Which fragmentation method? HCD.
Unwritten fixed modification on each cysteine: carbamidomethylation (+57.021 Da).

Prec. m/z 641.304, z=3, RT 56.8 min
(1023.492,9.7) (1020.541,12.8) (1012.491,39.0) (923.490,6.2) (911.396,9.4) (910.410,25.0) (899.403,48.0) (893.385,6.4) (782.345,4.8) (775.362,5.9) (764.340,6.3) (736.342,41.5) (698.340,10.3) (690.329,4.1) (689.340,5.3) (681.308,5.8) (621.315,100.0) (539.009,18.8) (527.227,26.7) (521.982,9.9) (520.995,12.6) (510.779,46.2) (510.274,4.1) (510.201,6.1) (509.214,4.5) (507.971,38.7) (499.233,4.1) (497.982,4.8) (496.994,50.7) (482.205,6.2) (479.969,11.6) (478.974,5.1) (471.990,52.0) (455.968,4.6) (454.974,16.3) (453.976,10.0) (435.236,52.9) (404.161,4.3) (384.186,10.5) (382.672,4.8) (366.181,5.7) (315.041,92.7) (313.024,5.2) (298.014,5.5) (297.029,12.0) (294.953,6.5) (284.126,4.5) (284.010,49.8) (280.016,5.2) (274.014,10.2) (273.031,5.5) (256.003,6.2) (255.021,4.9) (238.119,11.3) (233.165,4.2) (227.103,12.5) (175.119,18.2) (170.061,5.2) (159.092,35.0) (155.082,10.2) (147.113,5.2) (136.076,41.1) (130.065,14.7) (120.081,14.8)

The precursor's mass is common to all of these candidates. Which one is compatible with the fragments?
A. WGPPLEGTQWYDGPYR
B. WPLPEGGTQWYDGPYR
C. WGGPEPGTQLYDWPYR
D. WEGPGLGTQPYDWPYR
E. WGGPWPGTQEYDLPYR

C, that is, WGGPEPGTQLYDWPYR.

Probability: 99%
Fragment assignments: 621.315: y4, 435.236: y3, 899.403: y6, 736.342: y5, 136.076: imm(Y), 1012.491: y7, 159.092: imm(W), 527.227: b5, 910.410: b9, 175.119: y1, 227.103: int. PE, 384.186: int. PGTQ, 698.340: y11++, 155.082: int. GP, 1023.492: b10, 893.385: b9-NH3, 764.340: b8-H2O, 689.340: y11-H2O++, 782.345: b8, 509.214: b5-H2O, 284.126: int. GPE, 499.233: a5